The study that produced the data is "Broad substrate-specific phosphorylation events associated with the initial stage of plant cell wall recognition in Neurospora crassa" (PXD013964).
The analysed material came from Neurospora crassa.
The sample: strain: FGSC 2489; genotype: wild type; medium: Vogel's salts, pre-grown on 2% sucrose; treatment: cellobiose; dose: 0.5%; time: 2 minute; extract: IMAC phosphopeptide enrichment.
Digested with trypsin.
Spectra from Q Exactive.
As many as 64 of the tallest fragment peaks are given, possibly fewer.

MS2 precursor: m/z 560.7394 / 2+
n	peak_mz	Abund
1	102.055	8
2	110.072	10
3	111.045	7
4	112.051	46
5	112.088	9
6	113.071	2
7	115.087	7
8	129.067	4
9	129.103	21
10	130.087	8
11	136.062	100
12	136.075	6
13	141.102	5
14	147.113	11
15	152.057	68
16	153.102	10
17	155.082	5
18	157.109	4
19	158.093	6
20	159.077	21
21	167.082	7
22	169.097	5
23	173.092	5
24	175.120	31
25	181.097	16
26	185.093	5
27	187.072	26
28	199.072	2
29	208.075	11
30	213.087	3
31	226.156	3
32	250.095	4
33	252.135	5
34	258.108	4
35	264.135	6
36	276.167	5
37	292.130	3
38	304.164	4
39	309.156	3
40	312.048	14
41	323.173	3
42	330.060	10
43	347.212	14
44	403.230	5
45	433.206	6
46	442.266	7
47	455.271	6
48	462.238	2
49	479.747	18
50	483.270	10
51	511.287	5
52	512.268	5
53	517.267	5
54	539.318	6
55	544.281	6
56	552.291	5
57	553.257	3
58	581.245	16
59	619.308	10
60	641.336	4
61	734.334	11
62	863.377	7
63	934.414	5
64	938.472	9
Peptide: DAAEDSEVER
Confidence in the match: secure, 99%
Other contenders: n/a
Calculated mass: 1119.4680 Da; Precursor error: -3.4 ppm; Explained intensity: 22%; Backbone bonds with an ion: 7 of 9; Species: Neurospora crassa; Neutral mass: 1119.464 Da
Assignments:
175.120,y1
304.164,y2
403.230,y3
619.308,y5
734.334,y6
863.377,y7
934.414,y8
187.072,b2
258.108,b3
157.109,y1-H2O
158.093,y1-NH3
159.077,a2
102.055,imm E
112.088,imm R-NH3